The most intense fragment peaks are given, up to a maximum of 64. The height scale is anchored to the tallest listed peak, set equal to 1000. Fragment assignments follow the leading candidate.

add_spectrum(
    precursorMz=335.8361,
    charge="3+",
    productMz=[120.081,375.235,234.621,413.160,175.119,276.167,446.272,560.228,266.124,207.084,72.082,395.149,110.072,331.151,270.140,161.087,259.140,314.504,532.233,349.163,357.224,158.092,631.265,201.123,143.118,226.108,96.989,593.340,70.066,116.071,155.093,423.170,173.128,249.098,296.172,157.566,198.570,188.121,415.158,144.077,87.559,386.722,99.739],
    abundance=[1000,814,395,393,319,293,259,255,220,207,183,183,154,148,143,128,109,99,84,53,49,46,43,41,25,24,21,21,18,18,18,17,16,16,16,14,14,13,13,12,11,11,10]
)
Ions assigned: 175.12 y(1) | 276.17 y(2) | 375.24 y(3) | 188.12 y(3)^2 | 446.27 y(4) | 593.34 y(5) | 266.12 b(2) | 413.16 b(3) | 207.08 b(3)^2 | 560.23 b(4) | 631.27 b(5) | 158.09 y(1)-17 | 259.14 y(2)-17 | 357.22 y(3)-18 | 249.10 b(2)-17 | 349.16 b(3)-64 | 395.15 b(3)-18 | 198.57 b(3)-17^2 | 532.23 a(4) | 314.50 precursor-64^3 | 173.13 VT-28 internal | 201.12 VT internal | 423.17 QM(+15.99)F internal | 72.08 Imm-V | 110.07 Imm-H | 120.08 Imm-F
Hits:
1. HQM(+15.99)FAVTR - secure, 99%
Modifications: oxidation on M3
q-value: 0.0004
Measured neutral mass: 1004.486 Da

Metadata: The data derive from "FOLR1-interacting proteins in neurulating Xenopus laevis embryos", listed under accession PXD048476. The sample was prepared from Xenopus laevis. Proteins were digested with trypsin. MS instrument: Q Exactive.